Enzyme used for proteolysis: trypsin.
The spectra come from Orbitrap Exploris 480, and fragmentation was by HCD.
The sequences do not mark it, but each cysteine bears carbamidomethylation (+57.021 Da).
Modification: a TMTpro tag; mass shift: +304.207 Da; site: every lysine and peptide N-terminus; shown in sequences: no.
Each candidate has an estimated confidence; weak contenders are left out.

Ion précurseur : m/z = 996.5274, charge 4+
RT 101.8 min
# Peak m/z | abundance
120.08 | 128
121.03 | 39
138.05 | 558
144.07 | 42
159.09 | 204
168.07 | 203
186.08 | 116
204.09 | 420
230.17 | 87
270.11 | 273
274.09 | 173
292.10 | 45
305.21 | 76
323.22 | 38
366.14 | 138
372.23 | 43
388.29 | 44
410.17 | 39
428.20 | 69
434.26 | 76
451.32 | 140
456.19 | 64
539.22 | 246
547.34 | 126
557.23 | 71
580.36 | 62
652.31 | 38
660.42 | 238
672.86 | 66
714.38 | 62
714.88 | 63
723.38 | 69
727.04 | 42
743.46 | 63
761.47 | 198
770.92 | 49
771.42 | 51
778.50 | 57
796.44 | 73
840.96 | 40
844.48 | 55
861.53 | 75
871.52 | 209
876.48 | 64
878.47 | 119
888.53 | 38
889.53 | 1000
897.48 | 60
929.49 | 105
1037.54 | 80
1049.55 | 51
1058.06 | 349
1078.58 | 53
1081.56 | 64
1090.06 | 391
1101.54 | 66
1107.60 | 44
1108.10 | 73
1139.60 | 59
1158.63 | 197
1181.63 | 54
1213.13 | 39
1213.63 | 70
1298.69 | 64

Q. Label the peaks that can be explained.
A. y(1) +K at 451.32, y(2) +E at 580.36, y(4) +SE at 796.44, y(5) +T at 897.48, y(7) +GM[+15.9949] at 1101.54, y(9) 2+ +FK at 840.96, y(10) 2+ +A at 876.48, y(14) 2+ at 1090.06, y(14) 3+ at 727.04, y(15) 2+ +V at 1139.60, y(16) 2+ +F at 1213.13, b(1) +E at 434.26, b(2) +L at 547.34, b(3) +L at 660.42, b(4) +T at 761.47, b(5) +Q at 889.53, b(8) +PGD at 1158.63, y(7)-CH4SO at 1037.54, y(10)-CH4SO 2+ at 844.48, y(14)-CH4SO 2+ at 1058.06, y(15)-CH4SO 2+ at 1107.60, b(4)-H2O at 743.46, b(5)-H2O at 871.52, a(5) at 861.53, internal-PGD at 270.11, internal-PGDW at 456.19, internal-PGDWT at 557.23, imm F at 120.08, imm W at 159.09, cleaved tag at 305.21, y(15)-CH4SO 2+ M+1 at 1108.10, y(16) 2+ M+1 at 1213.63

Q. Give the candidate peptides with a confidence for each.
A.
* ELLTQPGDWTLFVPTNDAFKGM[+15.9949]TSEEK (near certain, 99%)